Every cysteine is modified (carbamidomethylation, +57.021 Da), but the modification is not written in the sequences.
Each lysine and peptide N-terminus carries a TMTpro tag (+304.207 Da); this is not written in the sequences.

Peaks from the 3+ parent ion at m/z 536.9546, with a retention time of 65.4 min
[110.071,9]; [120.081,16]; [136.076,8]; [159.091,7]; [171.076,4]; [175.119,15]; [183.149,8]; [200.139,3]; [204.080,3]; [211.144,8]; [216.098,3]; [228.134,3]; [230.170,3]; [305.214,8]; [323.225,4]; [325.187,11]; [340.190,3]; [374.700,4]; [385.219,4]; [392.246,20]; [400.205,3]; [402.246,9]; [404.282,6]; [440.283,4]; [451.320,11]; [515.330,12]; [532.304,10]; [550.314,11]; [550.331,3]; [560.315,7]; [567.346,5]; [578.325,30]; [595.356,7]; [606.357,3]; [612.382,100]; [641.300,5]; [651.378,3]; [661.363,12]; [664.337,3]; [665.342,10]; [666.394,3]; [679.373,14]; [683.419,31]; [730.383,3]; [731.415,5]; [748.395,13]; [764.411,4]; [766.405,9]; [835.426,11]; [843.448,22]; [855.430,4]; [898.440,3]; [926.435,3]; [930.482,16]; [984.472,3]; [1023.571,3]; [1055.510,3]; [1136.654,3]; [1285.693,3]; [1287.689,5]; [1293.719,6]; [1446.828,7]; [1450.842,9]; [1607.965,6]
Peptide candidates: {"SWTSCAPLNIR": 0.99}
Elemental formula: C64[13C]7H114N18[15N]2O20S | Matched intensity: 66% | Backbone bonds with an ion: 9 of 10 | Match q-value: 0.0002 | Residues the ladder does not order: N9-I10
Interpreted peaks: 159.091 W immonium, 175.119 y1, 183.149 internal PL-28, 200.139 internal LN-28, 211.144 internal PL, 228.134 internal LN, 305.214 cleaved tag, 325.187 internal PLN, 385.219 y3-17, 392.246 b1, 402.246 y3, 515.330 y4, 550.331 a2, 560.315 b2-18, 578.325 b2, 595.356 y5-17, 612.382 y5, 651.378 a3, 661.363 b3-18, 666.394 y6-17, 679.373 b3, 683.419 y6, 748.395 b4-18, 766.405 b4, 843.448 y7, 898.440 a5, 926.435 b5, 930.482 y8

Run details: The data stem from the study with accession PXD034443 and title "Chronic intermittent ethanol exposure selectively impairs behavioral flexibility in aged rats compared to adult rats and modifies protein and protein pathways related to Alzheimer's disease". Sampled organism(s): Rattus norvegicus. Sample details: material: hippocampus; time: aged (70 weeks old at start); tmt mix: ethanol gavage and water gavage rats; fraction: 11. Proteins were proteolysed with trypsin. Instrument | Q Exactive HF.